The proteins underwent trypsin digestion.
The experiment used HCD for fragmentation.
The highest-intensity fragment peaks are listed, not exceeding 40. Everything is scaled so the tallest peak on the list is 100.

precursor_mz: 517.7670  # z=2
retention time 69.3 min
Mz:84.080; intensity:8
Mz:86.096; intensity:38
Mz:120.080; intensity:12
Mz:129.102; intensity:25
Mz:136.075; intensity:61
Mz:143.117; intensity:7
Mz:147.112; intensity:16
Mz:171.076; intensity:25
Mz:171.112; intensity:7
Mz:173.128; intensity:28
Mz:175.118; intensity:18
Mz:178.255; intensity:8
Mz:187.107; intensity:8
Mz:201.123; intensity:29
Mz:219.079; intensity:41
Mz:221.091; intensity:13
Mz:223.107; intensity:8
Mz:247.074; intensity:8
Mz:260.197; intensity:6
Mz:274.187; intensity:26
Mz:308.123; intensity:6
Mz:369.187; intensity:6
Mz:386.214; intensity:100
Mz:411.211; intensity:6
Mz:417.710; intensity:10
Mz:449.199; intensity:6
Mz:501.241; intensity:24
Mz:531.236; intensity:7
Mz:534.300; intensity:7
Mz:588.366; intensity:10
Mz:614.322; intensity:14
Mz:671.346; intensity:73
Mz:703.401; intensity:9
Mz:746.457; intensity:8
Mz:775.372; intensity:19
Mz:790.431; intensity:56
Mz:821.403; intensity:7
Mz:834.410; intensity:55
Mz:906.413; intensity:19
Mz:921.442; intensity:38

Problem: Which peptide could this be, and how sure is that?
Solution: LSYGLDPNR
Match probability: 0.99

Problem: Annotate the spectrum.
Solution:
  86.096 immonium L/I
  136.075 immonium Y
  143.117 internal GL-CO
  171.112 internal GL
  173.128 a2
  175.118 y1
  201.123 b2
  221.091 internal YG
  308.123 internal SYG
  369.187 y3-NH3
  386.214 y3
  417.710 y7^2+
  501.241 y4
  614.322 y5
  671.346 y6
  834.410 y7
  921.442 y8

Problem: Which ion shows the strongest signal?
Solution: The signal at m/z 386.214 corresponds to y3, namely the last 3 residues (PNR), charge 1+.

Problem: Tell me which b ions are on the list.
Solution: b2.